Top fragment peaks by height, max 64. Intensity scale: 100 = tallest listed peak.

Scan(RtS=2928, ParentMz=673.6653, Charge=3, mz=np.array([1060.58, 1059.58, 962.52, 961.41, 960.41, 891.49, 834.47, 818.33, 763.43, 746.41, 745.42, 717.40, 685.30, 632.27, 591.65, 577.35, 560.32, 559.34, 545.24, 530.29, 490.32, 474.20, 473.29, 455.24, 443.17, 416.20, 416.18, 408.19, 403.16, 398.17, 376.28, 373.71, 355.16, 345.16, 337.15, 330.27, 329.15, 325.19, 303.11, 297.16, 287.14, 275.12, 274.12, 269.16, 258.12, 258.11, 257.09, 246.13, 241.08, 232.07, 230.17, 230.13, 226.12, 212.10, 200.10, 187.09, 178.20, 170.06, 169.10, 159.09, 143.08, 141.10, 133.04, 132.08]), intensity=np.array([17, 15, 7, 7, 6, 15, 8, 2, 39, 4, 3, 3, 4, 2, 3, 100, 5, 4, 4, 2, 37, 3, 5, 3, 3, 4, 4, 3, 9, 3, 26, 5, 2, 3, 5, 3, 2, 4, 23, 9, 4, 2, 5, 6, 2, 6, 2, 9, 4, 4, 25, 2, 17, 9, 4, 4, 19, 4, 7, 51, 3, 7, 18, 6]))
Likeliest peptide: AAC(+57.02)LESAQEPAGAWSNK(+229.16) [99%]
Modified residues: carbamidomethylation on C3 and a TMT 6/10/11-plex tag on K17
Error: +0.5 ppm
Intensity explained: 86%
Source protein: Vigilin (Hdlbp, Q8VDJ3)
Protein's organism: Mus musculus
Precursor neutral mass: 2017.974 Da
Stretches of unproven order: A7-E9
Assigned peaks:
y3: 577.35
W immonium: 159.09
y4: 763.43
y2: 490.32
y1: 376.28
intact tag: 230.17
b3: 303.11
C(cam) immonium: 133.04
internal-PAG: 226.12
y8 isotope: 1060.58
y6: 891.49
y8: 1059.58
internal-PAGA: 297.16
internal-C(+57.02)LE: 403.16
internal-C(+57.02)L-CO: 246.13
y5: 834.47
y7: 962.52
b9 isotope: 961.41
internal-PA-CO: 141.10
internal-PA: 169.10
b9: 960.41
internal-QE: 258.11
internal-QEP-H2O: 337.15
y4-NH3(2+): 373.71
internal-C(+57.02)L: 274.12
y3-NH3: 560.32
y2-NH3: 473.29
internal-AC(+57.02): 232.07
b5: 545.24
y3-H2O: 559.34
internal-ESAQ: 416.18
b7-H2O: 685.30
internal-SAQ: 287.14
b4: 416.20
internal-AQ: 200.10
internal-AC(+57.02)L: 345.16
b2: 143.08
internal-AC(+57.02)LE: 474.20
y4-H2O: 745.42
a3: 275.12
internal-AQE: 329.15
y8(2+): 530.29
internal-AW: 258.12
internal-QEP: 355.16
b6: 632.27
internal-AW-CO: 230.13

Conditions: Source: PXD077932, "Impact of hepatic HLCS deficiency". The sample analysed here came from Mus musculus. Liver lysed in 8 M urea/TEAB, digested with LysC and trypsin, TMT 10-plex labelled, basic pH reverse-phase fractionation into 24 fractions, each run 2 h on Easy nLC 1200 with Orbitrap Fusion Lumos, HCD MS2. Protein cleavage by trypsin. Acquisition details: instrument Orbitrap Fusion Lumos, fragmentation HCD.